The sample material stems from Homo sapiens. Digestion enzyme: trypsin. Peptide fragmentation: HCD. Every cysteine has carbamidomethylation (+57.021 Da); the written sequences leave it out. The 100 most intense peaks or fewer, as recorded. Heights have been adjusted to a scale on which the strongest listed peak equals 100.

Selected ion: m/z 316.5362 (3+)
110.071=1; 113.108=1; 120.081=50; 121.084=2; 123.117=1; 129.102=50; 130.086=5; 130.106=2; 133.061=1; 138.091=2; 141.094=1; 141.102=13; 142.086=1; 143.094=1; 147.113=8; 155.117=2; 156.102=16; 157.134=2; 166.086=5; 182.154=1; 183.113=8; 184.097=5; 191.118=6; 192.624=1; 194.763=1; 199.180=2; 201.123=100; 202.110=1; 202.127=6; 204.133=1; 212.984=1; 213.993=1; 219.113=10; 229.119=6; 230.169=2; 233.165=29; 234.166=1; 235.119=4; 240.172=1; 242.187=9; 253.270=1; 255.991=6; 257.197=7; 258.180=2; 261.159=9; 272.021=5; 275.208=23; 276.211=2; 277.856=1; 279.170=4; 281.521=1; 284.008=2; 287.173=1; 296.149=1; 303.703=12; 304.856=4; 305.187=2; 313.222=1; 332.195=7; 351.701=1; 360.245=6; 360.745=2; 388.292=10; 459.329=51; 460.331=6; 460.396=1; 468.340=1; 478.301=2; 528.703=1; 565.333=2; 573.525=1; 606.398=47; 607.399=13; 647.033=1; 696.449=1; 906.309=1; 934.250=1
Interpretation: DIIFAIKK (very high, 99%)
PTMs: none
Bonds covered: 6 of 7
Protein's organism: Homo sapiens
Measured neutral mass: 946.587 Da
Matched peaks:
147.113	y1
275.208	y2
388.292	y3
459.329	y4
230.169	y4++
606.398	y5
303.703	y5++
360.245	y6++
229.119	b2
129.102	y1-H2O
130.086	y1-NH3
257.197	y2-H2O
258.180	y2-NH3
201.123	a2
191.118	int(FA-CO)
219.113	int(FA)
233.165	int(IF-CO)
242.187	int(IK)
261.159	int(IF)
313.222	int(AIK)
332.195	int(IFA)
120.081	immonium F
121.084	immonium F isotope
130.106	y1-H2O isotope
202.127	a2 isotope
234.166	int(IF-CO) isotope
276.211	y2 isotope
360.745	y6++ isotope
460.331	y4 isotope
607.399	y5 isotope